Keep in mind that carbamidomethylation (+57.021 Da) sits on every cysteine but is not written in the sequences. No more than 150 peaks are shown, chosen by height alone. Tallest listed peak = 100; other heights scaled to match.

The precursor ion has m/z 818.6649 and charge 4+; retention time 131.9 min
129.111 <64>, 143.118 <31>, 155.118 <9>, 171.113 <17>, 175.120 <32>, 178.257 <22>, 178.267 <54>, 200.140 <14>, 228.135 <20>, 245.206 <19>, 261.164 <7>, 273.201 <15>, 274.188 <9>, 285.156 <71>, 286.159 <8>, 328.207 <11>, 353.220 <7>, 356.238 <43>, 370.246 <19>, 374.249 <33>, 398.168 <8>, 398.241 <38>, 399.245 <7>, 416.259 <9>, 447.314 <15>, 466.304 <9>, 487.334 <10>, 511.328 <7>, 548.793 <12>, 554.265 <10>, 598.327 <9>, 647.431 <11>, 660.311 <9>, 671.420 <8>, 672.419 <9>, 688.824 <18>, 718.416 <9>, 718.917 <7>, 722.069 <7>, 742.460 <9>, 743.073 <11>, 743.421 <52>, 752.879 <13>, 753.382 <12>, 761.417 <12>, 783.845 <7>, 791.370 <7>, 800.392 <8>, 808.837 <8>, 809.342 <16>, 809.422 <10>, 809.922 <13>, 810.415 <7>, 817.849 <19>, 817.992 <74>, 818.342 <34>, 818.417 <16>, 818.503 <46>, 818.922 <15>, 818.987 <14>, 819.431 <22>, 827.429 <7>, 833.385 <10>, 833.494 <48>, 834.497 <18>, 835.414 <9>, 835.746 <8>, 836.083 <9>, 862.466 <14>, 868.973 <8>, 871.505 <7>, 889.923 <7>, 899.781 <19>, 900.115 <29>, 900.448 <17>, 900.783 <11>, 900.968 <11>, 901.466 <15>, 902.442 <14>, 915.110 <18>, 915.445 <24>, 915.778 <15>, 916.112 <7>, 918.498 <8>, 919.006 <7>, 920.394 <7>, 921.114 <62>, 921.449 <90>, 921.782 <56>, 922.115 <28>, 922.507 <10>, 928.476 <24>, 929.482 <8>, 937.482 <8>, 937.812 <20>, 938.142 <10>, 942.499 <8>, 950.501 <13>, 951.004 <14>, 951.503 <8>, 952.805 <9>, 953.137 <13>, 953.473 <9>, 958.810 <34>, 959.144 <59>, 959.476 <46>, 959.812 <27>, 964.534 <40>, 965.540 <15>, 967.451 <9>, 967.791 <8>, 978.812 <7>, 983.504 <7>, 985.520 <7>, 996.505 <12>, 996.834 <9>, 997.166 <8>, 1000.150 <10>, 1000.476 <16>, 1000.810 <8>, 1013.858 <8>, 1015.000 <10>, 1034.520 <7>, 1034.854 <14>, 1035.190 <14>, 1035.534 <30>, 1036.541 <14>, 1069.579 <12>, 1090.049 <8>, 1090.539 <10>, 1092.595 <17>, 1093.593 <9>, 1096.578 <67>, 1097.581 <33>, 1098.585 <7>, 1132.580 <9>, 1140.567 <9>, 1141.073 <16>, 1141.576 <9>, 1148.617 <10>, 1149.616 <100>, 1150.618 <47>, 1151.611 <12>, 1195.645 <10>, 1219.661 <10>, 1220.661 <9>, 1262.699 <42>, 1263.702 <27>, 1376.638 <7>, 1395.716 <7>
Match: GINLLGAESHTDVTM[Oxidation]VLGHDVPHTGSTEVIR - secure
Calculated monoisotopic mass: 3270.6303 Da
Error: +0.1 ppm
Bond coverage: 14 of 30
From protein: ABC transporter involved in Fe-S cluster assembly, permease protein (sufD, Q2K806)
Position in protein: 274-304
Species: Rhizobium etli
Neutral mass: 3270.630 Da
Order not shown by the fragments: G1-I2, G6-E8, S9-H10, D12-V16, G18-D20, P22-H23, G25-I30
Ion assignments: y(1) 175.120; y(7) 761.417; y(8) 862.466; y(10) 1096.578; y(10)^2 548.793; y(11) 1195.645; y(11)^2 598.327; y(14)^2 752.879; y(15)^2 809.422; y(20)^2 1090.049; y(21)^2 1140.567; y(23)^3 835.414; y(26)^3 921.114; y(27)^3 958.810; y(28)^3 996.505; y(29)^3 1034.520; b(2) 171.113; b(3) 285.156; b(4) 398.241; b(5) 511.328; y(3)-NH3 370.246; a(2) 143.118; b(3)+i 286.159; b(4)+i 399.245; y(14)^2+i 753.382; y(15)^2+i 809.922; y(23)^3+i 835.746; y(23)^3+2i 836.083; y(26)^3+i 921.449; y(26)^3+2i 921.782; y(26)^3+3i 922.115; y(27)^3+i 959.144; y(27)^3+2i 959.476; y(27)^3+3i 959.812; y(28)^3+i 996.834; y(28)^3+2i 997.166; y(29)^3+i 1034.854; y(29)^3+2i 1035.190; y(10)+i 1097.581; y(10)+2i 1098.585; y(21)^2+i 1141.073; y(21)^2+2i 1141.576

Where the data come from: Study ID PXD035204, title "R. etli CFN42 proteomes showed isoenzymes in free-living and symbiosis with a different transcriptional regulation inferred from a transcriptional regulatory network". Taxon: Rhizobium etli CFN 42. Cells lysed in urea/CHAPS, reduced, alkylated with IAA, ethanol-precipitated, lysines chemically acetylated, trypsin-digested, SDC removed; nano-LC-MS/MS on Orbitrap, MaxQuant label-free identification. Experimental condition: strain: CFN42; material: free-living cells; setting: free-living culture; time: 6 h growth; medium: minimal medium with ammonium chloride and succinate. Protein digestion was performed with trypsin. Instrument: LTQ; fragmentation: HCD.